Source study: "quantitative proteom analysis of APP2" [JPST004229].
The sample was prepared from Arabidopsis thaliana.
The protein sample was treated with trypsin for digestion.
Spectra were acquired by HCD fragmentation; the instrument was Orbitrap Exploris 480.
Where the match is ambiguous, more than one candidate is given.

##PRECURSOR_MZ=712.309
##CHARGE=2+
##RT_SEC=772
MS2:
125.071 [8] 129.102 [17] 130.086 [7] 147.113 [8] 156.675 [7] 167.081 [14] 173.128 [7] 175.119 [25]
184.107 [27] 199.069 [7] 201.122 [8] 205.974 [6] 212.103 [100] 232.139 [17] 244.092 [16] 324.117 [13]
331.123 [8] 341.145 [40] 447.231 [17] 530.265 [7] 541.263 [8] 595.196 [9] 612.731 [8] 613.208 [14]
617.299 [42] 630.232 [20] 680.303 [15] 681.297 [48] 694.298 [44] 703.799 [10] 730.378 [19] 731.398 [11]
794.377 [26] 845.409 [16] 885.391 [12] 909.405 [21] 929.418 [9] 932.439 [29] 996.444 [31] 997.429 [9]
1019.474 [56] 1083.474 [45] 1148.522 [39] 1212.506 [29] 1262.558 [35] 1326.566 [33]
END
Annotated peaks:
| m/z | ion |
|---|---|
| 175.119 | y1 +R |
| 447.231 | y4 +ANS |
| 681.297 | y6 +SM[Oxidation] |
| 794.377 | y7 +I |
| 909.405 | y8 +D |
| 996.444 | y9 +S |
| 1083.474 | y10 +S |
| 1212.506 | y11 +E |
| 1326.566 | y12 +N |
| 212.103 | b2 +PN |
| 341.145 | b3 +E |
| 630.232 | b6 +SSD |
| 530.265 | y5-CH4SO |
| 617.299 | y6-CH4SO |
| 730.378 | y7-CH4SO |
| 845.409 | y8-CH4SO |
| 932.439 | y9-CH4SO |
| 1019.474 | y10-CH4SO |
| 1148.522 | y11-CH4SO |
| 1262.558 | y12-CH4SO |
| 324.117 | b3-NH3 |
| 613.208 | b6-NH3 |
| 184.107 | a2 |
| 703.799 | precursor-NH3^2 |
| 173.128 | IS-CO internal |
| 201.122 | IS internal |
| 244.092 | NE internal |
| 331.123 | NES internal |
First choice: PNESSDISM[Oxidation]ANSR [0.99]
PTMs: oxidation on M9 | Calculated mass: 1422.6045 Da | Matched intensity: 78% | Precursor neutral mass: 1422.603 Da | Specificity: one end was not made by the enzyme